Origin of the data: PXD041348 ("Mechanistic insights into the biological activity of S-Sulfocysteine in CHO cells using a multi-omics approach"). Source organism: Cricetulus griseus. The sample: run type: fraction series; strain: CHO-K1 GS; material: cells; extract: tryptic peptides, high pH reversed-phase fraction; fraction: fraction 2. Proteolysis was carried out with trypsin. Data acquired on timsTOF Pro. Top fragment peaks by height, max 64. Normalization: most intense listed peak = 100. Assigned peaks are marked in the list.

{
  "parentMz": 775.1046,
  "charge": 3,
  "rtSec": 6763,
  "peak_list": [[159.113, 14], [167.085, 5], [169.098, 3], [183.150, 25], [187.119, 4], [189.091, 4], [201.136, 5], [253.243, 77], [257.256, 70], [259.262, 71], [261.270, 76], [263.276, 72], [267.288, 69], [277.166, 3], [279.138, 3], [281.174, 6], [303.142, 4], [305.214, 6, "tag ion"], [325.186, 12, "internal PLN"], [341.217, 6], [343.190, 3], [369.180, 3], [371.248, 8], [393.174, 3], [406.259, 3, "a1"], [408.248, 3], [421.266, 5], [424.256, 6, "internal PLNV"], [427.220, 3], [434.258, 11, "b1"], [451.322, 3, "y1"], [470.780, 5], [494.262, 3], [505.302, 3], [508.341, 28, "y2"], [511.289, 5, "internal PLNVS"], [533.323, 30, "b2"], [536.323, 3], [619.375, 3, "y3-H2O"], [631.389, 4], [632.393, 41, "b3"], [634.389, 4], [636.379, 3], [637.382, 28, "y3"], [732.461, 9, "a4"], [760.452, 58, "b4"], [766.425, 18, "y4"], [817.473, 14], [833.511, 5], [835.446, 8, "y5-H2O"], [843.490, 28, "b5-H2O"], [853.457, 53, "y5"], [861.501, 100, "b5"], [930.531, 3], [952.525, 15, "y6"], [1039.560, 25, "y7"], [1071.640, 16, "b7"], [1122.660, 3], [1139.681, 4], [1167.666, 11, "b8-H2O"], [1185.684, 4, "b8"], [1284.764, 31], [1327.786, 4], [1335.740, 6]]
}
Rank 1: [TMTpro]-EVVQTPLNVSVSEEGK[TMTpro]
Match confidence: 0.99
Error: -0.4 ppm
Explained intensity: 45%
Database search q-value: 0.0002
Neutral mass: 2322.292 Da
Residues whose order the peaks leave open: P6-L7